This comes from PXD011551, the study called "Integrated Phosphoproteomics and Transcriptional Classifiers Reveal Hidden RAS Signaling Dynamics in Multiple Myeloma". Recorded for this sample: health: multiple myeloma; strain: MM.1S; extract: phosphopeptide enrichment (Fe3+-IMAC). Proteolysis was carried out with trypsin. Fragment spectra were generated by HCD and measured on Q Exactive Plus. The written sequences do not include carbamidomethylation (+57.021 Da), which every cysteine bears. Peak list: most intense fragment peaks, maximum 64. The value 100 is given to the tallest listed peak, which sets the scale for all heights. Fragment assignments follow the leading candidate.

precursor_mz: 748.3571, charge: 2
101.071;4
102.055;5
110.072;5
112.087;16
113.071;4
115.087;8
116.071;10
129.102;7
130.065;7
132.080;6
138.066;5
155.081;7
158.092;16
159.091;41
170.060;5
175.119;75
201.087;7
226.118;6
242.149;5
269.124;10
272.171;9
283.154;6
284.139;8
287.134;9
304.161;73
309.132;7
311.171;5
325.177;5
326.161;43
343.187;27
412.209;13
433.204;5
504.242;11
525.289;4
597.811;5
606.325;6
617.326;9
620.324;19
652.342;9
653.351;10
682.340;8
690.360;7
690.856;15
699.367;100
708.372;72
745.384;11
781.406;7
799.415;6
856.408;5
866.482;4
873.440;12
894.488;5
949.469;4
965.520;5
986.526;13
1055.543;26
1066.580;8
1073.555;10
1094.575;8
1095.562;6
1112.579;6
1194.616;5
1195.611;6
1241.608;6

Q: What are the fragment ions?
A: 175.12: y1+ +R; 304.16: y2+ +E; 433.20: y3+ +E; 504.24: y4+ +A; 617.33: y5+ +L; 745.38: y6+ +Q; 873.44: y7+ +Q; 986.53: y8+ +L; 343.19: b2+ +WR; 158.09: y1-NH3+; 287.13: y2-NH3+; 856.41: y7-NH3+; 1055.54: y9-H3PO4+; 606.33: y10-H3PO4++; 325.18: b2-H2O+; 326.16: b2-NH3+; 412.21: b3-H3PO4+; 525.29: b4-H3PO4+; 653.35: b5-H3PO4+; 781.41: b6-H3PO4+; 894.49: b7-H3PO4+; 1094.58: b9-H3PO4+; 699.37: precursor-H3PO4++; 201.09: int. AE; 242.15: int. LQ; 101.07: immonium Q; 102.06: immonium E; 112.09: immonium R-NH3; 159.09: immonium W

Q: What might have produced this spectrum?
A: WRS[Phospho]LQQLAEER
Assignment confidence: 99%